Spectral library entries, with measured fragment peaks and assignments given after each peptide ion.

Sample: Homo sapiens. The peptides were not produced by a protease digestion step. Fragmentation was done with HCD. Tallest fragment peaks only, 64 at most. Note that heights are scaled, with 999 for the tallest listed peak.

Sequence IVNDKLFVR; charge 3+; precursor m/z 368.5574
- (110.0713,393)
- (112.0871,130) = immonium R-NH3
- (115.0863,111)
- (116.0706,190)
- (120.0812,699) = immonium F
- (129.1025,999)
- (130.0861,177)
- (132.1019,170)
- (136.0762,452)
- (143.0819,145)
- (143.1185,143)
- (146.5575,134)
- (147.1130,210)
- (149.0450,115)
- (158.0921,160) = y1-NH3
- (159.0916,141)
- (159.1130,496)
- (167.0561,125)
- (169.0976,152)
- (171.1125,151)
- (173.1287,525)
- (175.1196,801) = y1
- (178.2545,158)
- (183.1127,226)
- (183.1492,169)
- (185.1651,406) = a2
- (191.0825,441)
- (199.1806,242)
- (200.1385,369)
- (201.1244,139)
- (214.1191,121)
- (226.1188,150)
- (230.9669,497)
- (233.1633,116)
- (238.1198,127)
- (253.1663,212)
- (255.1071,124)
- (256.1295,861)
- (257.1621,142) = y2-NH3
- (264.1753,114)
- (270.1909,126)
- (274.1891,497) = y2
- (290.9721,166)
- (297.1559,265)
- (299.0613,155)
- (327.0768,182)
- (389.2325,150) = y6^2+
- (416.2332,142)
- (421.2562,838) = y3
- (430.7529,277)
- (446.2585,274) = y7^2+
- (452.7563,214)
- (487.2912,261)
- (494.2733,109)
- (496.2938,207)
- (527.3406,134)
- (534.3398,863) = y4
- (572.3203,127)
- (642.3399,195)
- (662.4350,439) = y5
- (728.3858,106)
- (777.4617,419) = y6
- (891.5067,223) = y7
- (902.4744,125)
Reliability: confident

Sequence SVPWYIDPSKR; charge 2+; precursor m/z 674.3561
- (120.0810,25)
- (125.0711,83)
- (129.1019,19)
- (136.0755,13) = immonium Y
- (159.0921,26) = immonium W
- (159.1130,222) = a2
- (175.1192,61) = y1
- (178.2718,13)
- (187.1081,61) = b2
- (219.1335,11)
- (256.1446,286) = int PW-CO
- (281.1123,13)
- (284.1389,498) = int PW
- (286.1517,18)
- (303.2104,11) = y2
- (313.1876,11) = int PSK
- (322.1552,20) = int WY-CO
- (326.1712,17) = int IDP
- (350.1501,20) = int WY
- (439.7422,26) = y7^2+
- (447.2034,190) = int PWY
- (470.2811,21)
- (487.2992,765) = y4
- (524.2635,35) = y8-NH3^2+
- (532.2876,15)
- (532.7804,121) = y8^2+
- (560.2885,33) = int PWYI
- (572.7955,12) = y9-NH3^2+
- (578.2648,14) = int WYID
- (581.2232,12)
- (581.3066,999) = y9^2+
- (602.3260,164) = y5
- (608.3222,15)
- (616.8231,17)
- (617.3242,168)
- (628.3315,43)
- (629.3360,44)
- (649.8538,25)
- (651.8537,19)
- (656.3471,17)
- (664.8631,61)
- (665.3562,35) = precursor-H2O^2+
- (665.8845,13)
- (676.3072,38)
- (677.3871,14)
- (701.3731,41)
- (702.3768,57)
- (715.4104,296) = y6
- (719.3972,13)
- (725.3588,12)
- (743.3696,33)
- (785.4395,12)
- (861.4501,14) = y7-NH3
- (878.4731,765) = y7
- (898.5175,14)
- (931.4894,15)
- (987.4868,12)
- (1010.5187,14)
- (1044.5686,12)
- (1061.5842,36)
- (1064.5538,268) = y8
- (1068.5332,53)
- (1111.5688,11)
- (1161.6057,286) = y9
Reliability: confident

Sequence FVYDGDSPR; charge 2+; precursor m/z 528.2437
- (110.0707,134)
- (116.0699,41)
- (120.0813,462) = immonium F
- (129.0651,42)
- (129.1016,231)
- (136.0752,274) = immonium Y
- (175.1192,73) = y1
- (178.2613,209)
- (185.1636,186)
- (187.1058,74)
- (197.1292,76)
- (201.1241,73)
- (216.0971,235)
- (219.1498,719) = a2
- (221.1275,130)
- (223.1546,78)
- (247.1430,130) = b2
- (251.1515,80)
- (273.1590,151)
- (286.6272,70)
- (305.6489,79)
- (328.8081,80)
- (331.2383,70)
- (353.7401,80)
- (356.1751,113)
- (359.1993,145) = y3
- (411.7384,77)
- (412.7134,81)
- (435.7365,181)
- (442.2309,270)
- (443.2320,393)
- (471.7732,143)
- (475.5565,79)
- (476.8042,132)
- (478.7844,258)
- (482.2332,79)
- (491.7479,86)
- (497.9756,79)
- (498.3371,193)
- (510.3036,107)
- (516.3060,74)
- (519.7892,94)
- (531.2537,373) = y5
- (580.2810,80)
- (591.9495,73)
- (623.7039,73)
- (626.4332,76)
- (646.2734,239) = y6
- (647.2682,89)
- (694.3088,74)
- (711.3385,119)
- (715.4039,83)
- (741.4579,200)
- (743.3468,74)
- (752.4479,98)
- (773.4039,94)
- (809.3429,999) = y7
- (813.4920,139)
- (835.4667,81)
- (840.5394,119)
- (843.4830,223)
- (882.8394,80)
- (908.4075,107) = y8
- (926.5684,134)
Reliability: confident